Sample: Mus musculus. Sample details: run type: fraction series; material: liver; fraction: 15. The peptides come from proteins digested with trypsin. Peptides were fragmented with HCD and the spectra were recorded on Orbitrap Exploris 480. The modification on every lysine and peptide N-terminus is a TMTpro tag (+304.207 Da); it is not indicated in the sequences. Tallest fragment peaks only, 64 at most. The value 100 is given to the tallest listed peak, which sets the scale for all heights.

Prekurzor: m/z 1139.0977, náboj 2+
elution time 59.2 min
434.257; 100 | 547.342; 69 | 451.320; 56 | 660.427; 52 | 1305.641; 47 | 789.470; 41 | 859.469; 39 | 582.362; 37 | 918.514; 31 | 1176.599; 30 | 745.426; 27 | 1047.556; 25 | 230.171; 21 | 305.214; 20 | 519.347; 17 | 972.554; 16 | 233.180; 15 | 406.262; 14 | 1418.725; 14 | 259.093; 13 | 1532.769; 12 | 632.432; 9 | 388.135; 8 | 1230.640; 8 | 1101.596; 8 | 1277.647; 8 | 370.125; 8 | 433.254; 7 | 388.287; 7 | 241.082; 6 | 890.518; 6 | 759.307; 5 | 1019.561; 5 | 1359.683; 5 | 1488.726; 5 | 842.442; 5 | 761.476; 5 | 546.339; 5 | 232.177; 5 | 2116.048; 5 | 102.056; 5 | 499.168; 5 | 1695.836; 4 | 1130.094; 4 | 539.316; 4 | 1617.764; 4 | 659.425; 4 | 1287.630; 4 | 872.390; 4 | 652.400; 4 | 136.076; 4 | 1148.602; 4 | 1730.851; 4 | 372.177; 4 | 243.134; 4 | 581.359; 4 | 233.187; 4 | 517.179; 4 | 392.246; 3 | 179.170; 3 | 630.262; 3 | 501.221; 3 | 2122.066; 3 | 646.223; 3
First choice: EIIEEEEEINYMK
Posterior probability: 0.99
Other possibilities: none
Chemical formula: C88[13C]14H163N17[15N]4O34S
Share of listed intensity explained: 87%
Bonds covered: 12 of 12
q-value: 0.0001
Taxon: Mus musculus
Order taken from the database: none
Interpreted peaks:
- 451.320: y1
- 582.362: y2
- 745.426: y3
- 859.469: y4
- 972.554: y5
- 1101.596: y6
- 1230.640: y7
- 1359.683: y8
- 1488.726: y9
- 1617.764: y10
- 1730.851: y11
- 434.257: b1
- 547.342: b2
- 660.427: b3
- 789.470: b4
- 918.514: b5
- 1047.556: b6
- 1176.599: b7
- 1305.641: b8
- 1418.725: b9
- 1532.769: b10
- 1695.836: b11
- 842.442: y4-NH3
- 1287.630: b8-H2O
- 406.262: a1
- 519.347: a2
- 632.432: a3
- 761.476: a4
- 890.518: a5
- 1019.561: a6
- 1148.602: a7
- 1277.647: a8
- 1130.094: parent-H2O++
- 241.082: internal EE-H2O
- 243.134: internal IE
- 259.093: internal EE
- 370.125: internal EEE-H2O
- 372.177: internal IEE
- 388.135: internal EEE
- 501.221: internal IEEE
- 517.179: internal EEEE
- 102.056: immonium E
- 136.076: immonium Y
- 305.214: intact tag